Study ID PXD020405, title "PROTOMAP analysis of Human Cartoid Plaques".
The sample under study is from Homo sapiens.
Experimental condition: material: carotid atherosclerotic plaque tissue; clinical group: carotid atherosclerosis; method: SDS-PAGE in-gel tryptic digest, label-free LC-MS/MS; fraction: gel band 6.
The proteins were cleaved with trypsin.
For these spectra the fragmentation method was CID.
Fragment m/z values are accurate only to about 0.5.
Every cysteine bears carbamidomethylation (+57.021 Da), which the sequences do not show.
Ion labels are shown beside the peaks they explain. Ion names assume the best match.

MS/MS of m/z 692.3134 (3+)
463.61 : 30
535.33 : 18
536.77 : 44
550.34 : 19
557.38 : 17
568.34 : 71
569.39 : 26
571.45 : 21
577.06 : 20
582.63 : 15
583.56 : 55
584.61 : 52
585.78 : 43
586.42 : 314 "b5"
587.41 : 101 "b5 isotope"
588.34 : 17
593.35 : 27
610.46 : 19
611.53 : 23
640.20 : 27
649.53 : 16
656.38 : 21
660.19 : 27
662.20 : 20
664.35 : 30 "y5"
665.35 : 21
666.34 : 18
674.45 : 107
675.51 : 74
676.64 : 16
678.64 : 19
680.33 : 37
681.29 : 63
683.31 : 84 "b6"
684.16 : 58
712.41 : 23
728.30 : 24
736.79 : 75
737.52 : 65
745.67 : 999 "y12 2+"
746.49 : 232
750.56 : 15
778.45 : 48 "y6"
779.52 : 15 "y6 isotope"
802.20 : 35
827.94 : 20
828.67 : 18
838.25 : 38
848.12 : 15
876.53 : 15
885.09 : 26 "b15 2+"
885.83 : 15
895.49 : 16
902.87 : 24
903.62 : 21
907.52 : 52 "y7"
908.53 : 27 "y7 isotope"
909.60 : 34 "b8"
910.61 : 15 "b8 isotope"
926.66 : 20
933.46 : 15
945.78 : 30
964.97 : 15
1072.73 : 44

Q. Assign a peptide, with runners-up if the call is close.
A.
- GKWTLPPECVENNENCK (prob. 99%)

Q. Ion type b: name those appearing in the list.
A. b5, b6, b8 and b15.

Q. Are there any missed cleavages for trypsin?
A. Yes; the enzyme missed 1, after K2.

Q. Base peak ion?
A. Peak at m/z 745.67, assigned y12 2+: the last 12 residues (PPECVENNENCK), charge 2+.